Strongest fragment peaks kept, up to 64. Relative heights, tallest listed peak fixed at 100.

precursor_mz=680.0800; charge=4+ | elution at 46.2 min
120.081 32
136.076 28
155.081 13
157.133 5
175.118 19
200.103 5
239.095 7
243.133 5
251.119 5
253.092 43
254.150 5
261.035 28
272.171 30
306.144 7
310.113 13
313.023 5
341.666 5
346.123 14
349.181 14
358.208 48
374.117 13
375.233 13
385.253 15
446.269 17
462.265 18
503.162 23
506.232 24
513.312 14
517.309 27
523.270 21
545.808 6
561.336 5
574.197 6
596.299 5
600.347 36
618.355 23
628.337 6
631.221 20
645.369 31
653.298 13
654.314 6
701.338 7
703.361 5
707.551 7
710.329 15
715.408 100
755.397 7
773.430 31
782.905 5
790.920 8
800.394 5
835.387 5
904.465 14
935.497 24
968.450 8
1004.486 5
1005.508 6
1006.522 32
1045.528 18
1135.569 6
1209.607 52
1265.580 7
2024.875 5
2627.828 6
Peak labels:
| m/z | ion |
|---|---|
| 120.08 | imm(F) |
| 175.12 | y1 |
| 306.14 | int(GFT) |
| 358.21 | y3-NH3 |
| 375.23 | y3 |
| 446.27 | y4 |
| 517.31 | y5 |
| 596.30 | y11-H2O++ |
| 628.34 | y6-NH3 |
| 645.37 | y6 |
| 773.43 | y7 |
| 800.39 | y14++ |
| 904.47 | y8 |
| 1005.51 | y9 |
| 1135.57 | y10-NH3 |
| 1209.61 | y11 |
Best hit: [Carbamyl]-QINGFC[Carbamidomethyl]IIEN[Deamidated]FKGFTMQQAASLR [0.60]; or [Carbamyl]-QIN[Deamidated]GFC[Carbamidomethyl]IIENFKGFTMQQAASLR [0.20]
Protein: Retinaldehyde-binding protein 1 (RLBP1, P12271) | Residues: 194-216 | Neutral mass: 2716.291 Da

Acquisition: The sample material stems from Homo sapiens. Note that fragmentation was by HCD.